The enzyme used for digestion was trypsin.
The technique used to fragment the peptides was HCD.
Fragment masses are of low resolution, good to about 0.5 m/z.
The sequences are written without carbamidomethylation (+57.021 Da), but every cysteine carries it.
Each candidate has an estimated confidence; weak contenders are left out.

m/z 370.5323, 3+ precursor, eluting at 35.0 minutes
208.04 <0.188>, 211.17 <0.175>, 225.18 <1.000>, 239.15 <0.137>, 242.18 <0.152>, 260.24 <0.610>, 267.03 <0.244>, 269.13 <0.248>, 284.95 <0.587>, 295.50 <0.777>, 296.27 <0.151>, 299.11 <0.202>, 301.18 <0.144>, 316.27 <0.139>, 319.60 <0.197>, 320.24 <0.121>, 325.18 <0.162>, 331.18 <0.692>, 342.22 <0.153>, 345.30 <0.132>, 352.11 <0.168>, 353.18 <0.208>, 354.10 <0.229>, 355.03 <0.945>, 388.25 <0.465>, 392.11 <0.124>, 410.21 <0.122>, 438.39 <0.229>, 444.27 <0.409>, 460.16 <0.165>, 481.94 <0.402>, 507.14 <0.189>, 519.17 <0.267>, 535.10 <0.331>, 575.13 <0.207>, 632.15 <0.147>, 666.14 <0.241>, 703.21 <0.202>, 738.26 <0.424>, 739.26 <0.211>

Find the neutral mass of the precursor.
1108.575 Da, calculated as (m/z − 1.00728) × 3.

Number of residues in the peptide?
The peptide is 9 residues long.

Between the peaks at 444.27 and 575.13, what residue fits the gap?
Taking the difference yields 130.86, in agreement with methionine (M), residue mass 131.04.

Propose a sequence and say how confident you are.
{"FSHYMIALK": 0.99}

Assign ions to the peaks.
260.24 y2; 331.18 y3; 354.10 b3-H2O; 438.39 y7(2+); 444.27 y4; 481.94 y8(2+) or b8(2+); 535.10 b4; 575.13 y5; 666.14 b5; 738.26 y6; 739.26 y6 iso1

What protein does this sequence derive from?
Iron(3+)-hydroxamate import ATP-binding protein FhuC (fhuC, P49938), residues 206 to 214.